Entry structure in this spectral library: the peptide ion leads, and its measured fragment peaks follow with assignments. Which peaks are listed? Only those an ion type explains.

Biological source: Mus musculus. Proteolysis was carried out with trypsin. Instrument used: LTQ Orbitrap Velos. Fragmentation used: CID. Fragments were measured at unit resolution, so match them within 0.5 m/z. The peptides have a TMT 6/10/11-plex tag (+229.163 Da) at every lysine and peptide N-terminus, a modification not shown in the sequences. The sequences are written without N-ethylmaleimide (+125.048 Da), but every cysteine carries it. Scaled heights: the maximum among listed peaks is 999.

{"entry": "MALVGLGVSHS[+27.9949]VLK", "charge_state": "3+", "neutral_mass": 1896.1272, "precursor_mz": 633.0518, "mz_array": [376.3,420.8,436.3,464.3,489.4,520.3,542.4,545.3,588.5,589.4,597.8,644.3,655.4,685.4,701.4,703.5,704.6,761.5,814.5,840.5,871.5,872.5,927.5,970.5,971.6,1039.6,1057.6,1058.5], "intensity_array": [538,482,193,389,697,165,133,154,830,202,319,155,528,206,336,999,283,460,276,354,836,202,306,501,108,130,424,112], "ann": ["y1","y5 2+","b7 2+","y6 2+","y2","b9-H2O 2+","y8 2+","b3","y3","y3 isotope","b10 2+","b4","b11 2+","y4-H2O","b5","y4","y4 isotope","b13 2+","b6","y5","b7","b7 isotope","y6","b8","b8 isotope","b9-H2O","b9","b9 isotope"]}
Estimated confidence: 0.90